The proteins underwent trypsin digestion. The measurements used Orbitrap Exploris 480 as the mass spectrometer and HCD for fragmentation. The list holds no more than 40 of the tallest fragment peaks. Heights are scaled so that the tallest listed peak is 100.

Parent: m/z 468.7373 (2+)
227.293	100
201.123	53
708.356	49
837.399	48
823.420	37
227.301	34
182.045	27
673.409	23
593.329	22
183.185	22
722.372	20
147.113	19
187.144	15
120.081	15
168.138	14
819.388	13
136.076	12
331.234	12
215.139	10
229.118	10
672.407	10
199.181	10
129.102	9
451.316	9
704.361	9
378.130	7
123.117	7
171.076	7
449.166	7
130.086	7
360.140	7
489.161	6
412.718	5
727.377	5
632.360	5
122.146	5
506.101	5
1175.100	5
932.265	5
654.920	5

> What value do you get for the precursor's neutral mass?
Computed: 935.460 Da. Method: (m/z − 1.00728) × 2.

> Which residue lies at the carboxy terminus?
Lysine (K)

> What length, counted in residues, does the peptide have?
It has 8 residues.

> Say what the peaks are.
201.123: a2
708.356: y6
837.399: y7
593.329: y5
147.113: y1
120.081: F immonium
819.388: y7-18
331.234: y3
229.118: b2
129.102: y1-18
378.130: int DFD
449.166: int DFDA
130.086: y1-17

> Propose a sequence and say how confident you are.
VEDFDALK
Confidence in the match: 99%

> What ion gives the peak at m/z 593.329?
mz=593.329; ion=y5; description=the last 5 residues (FDALK), charge 1+

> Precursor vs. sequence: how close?
Expected m/z 468.7373; deviation 0.0 ppm.

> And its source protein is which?
Integrin alpha-X (ITGAX, P20702), residues 316 to 323.

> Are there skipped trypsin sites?
Missed sites: 0.